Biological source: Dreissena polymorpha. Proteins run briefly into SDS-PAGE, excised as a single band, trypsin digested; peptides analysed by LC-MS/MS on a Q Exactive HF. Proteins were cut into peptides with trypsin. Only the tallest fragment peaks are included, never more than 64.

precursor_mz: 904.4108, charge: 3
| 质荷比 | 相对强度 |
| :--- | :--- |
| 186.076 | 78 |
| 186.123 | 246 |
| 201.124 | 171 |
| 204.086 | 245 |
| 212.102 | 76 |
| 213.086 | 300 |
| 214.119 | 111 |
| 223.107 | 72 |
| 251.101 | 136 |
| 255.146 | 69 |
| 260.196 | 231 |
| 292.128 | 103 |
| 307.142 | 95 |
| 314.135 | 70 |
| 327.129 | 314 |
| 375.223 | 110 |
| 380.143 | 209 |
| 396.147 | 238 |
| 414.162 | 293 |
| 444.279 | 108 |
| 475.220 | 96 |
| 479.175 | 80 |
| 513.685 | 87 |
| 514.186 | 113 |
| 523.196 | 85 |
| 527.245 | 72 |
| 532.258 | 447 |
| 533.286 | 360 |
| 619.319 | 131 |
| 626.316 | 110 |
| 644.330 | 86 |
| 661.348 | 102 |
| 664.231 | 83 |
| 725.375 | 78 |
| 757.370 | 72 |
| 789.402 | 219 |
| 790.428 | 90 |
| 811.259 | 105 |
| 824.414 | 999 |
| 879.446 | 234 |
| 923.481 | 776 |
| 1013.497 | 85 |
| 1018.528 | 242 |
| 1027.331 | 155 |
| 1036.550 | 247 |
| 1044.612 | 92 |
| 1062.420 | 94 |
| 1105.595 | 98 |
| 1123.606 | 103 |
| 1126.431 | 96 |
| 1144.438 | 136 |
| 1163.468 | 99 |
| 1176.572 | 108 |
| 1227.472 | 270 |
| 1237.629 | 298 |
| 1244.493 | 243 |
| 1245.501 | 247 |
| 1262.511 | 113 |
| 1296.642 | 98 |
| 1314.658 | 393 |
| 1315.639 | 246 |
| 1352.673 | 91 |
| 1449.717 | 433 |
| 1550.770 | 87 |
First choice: QDGGGEHM[+15.9949]FSVTPDNSLVYQSADLK
Estimated probability: 0.99
Modifications: oxidation on M8 | Chemical formula: C115H175N31O43S
Fragment ions:
260.20 → y2 +LK
375.22 → y3 +D
533.29 → y5 +SA
661.35 → y6 +Q
824.41 → y7 +Y
923.48 → y8 +V
1036.55 → y9 +L
1123.61 → y10 +S
1237.63 → y11 +N
619.32 → y11 2+
1352.67 → y12 +D
1449.72 → y13 +P
725.38 → y13 2+
1550.77 → y14 +T
1262.51 → b12
644.33 → y6-NH3
1105.60 → y10-H2O
664.23 → b7-NH3
811.26 → b8-NH3
479.18 → b9-H2O 2+
523.20 → b10-NH3 2+
1144.44 → b11-NH3
1244.49 → b12-H2O
1245.50 → b12-NH3
201.12 → int(VT)
213.09 → int(PD)
292.13 → int(YQ)
314.14 → int(TPD)
327.13 → int(PDN)
414.16 → int(PDNS)
527.25 → int(PDNSL)
626.32 → int(PDNSLV)